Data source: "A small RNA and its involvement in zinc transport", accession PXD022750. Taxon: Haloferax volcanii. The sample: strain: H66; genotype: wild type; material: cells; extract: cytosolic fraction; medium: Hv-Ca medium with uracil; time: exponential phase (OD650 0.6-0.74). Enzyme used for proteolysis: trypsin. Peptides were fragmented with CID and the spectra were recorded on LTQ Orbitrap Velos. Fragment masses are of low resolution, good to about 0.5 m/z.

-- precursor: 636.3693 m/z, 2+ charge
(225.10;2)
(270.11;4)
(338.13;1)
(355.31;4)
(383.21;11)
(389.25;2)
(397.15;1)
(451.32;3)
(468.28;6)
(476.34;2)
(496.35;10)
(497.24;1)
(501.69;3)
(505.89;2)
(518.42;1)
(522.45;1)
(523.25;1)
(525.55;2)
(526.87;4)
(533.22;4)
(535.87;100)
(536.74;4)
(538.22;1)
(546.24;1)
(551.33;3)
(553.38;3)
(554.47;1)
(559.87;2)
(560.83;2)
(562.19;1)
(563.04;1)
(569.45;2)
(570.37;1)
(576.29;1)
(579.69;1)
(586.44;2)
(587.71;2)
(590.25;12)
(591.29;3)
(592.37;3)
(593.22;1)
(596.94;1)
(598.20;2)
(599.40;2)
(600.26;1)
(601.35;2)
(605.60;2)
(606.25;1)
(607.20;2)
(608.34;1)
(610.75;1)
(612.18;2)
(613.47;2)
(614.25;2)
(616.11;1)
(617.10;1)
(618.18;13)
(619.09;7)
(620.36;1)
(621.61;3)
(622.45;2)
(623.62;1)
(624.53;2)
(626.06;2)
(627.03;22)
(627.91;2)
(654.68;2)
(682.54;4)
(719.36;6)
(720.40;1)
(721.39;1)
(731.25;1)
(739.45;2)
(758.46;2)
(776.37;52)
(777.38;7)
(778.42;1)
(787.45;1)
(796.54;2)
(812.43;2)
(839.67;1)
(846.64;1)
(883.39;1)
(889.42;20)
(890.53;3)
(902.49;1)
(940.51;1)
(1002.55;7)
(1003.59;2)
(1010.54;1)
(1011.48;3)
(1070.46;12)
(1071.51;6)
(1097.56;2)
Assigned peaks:
* 533.22 = y5
* 590.25 = y6
* 719.36 = y7
* 776.37 = y8
* 889.42 = y9
* 1002.55 = y10
* 551.33 = y11^2
* 270.11 = b3
* 383.21 = b4
* 496.35 = b5
* 553.38 = b6
* 355.31 = a4
* 468.28 = a5
* 627.03 = precursor-H2O^2
* 497.24 = b5 isotope
* 554.47 = b6 isotope
* 591.29 = y6 isotope
* 720.40 = y7 isotope
* 777.38 = y8 isotope
* 890.53 = y9 isotope
* 1003.59 = y10 isotope
Candidate peptides:
1) IGVLIGEGGSTLR	99%
PTMs: none
Monoisotopic mass: 1270.7245 Da
Precursor mass error: -0.4 ppm
Explained intensity: 41%
Bond coverage: 7 of 12
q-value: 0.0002
Neutral mass: 1270.724 Da